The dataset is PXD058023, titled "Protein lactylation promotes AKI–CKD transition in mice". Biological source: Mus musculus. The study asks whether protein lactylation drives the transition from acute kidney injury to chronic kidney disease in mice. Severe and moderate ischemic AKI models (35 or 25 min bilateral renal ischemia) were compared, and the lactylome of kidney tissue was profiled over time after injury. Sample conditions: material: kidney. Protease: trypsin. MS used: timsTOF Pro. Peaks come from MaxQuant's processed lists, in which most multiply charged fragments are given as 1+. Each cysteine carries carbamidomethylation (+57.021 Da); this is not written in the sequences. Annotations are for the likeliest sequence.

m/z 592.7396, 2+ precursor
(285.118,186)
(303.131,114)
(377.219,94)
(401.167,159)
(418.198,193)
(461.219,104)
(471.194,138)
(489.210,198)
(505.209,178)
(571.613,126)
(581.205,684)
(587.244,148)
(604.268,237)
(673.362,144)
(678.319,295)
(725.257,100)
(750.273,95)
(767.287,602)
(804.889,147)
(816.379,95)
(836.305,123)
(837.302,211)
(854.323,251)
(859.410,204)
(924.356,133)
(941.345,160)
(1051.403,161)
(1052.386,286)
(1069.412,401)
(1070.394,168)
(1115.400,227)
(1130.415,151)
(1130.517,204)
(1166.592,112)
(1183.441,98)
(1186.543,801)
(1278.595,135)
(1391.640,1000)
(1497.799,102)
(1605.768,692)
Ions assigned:
418.198  y4
604.268  y5 +W
581.205  b5
767.287  b6 +W
854.323  b7 +S
941.345  b8 +S
1069.412  b9 +Q
401.167  y4-NH3
587.244  y5-NH3
750.273  b6-NH3
836.305  b7-H2O
837.302  b7-NH3
1051.403  b9-H2O
1052.386  b9-NH3
285.118  int SSQ-H2O
303.131  int SSQ
489.210  int WSSQ
Candidate sequences:
1. SNMTM[Oxidation]WSSQP	toss-up, 60%
2. SNM[Oxidation]TMWSSQP	toss-up, 40%
Organism: Mus musculus